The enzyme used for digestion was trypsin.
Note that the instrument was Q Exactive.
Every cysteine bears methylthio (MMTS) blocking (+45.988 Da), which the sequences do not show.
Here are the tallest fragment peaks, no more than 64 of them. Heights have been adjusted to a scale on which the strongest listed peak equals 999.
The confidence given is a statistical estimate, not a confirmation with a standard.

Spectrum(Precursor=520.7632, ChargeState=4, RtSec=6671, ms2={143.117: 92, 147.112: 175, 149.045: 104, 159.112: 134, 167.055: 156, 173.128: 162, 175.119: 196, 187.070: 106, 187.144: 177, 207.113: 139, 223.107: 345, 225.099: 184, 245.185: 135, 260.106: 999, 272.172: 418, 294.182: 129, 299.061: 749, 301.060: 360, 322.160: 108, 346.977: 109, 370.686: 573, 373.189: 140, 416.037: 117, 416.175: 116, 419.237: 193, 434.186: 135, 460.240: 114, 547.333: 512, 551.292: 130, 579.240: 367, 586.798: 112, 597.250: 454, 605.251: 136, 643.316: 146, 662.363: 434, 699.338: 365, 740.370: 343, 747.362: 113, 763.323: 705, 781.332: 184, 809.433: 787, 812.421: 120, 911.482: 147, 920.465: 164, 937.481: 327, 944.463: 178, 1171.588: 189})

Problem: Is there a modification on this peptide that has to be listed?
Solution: No.

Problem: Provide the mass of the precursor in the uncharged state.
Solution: (m/z − 1.00728) × 4 = 2079.024 Da.

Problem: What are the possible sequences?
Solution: {"VKPGSYNYSFQFDKFPR": "99%"}

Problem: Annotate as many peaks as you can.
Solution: 175.119 y(1) +R | 272.172 y(2) +P | 419.237 y(3) +F | 547.333 y(4) +K | 662.363 y(5) +D | 809.433 y(6) +F | 937.481 y(7) +Q | 1171.588 y(9) +SF | 920.465 y(7)-NH3 | 460.240 y(7)-H2O++ | 944.463 b(16)-H2O++

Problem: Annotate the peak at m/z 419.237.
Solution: The signal at m/z 419.237 corresponds to y(3), namely the last 3 residues (FPR), charge 1+.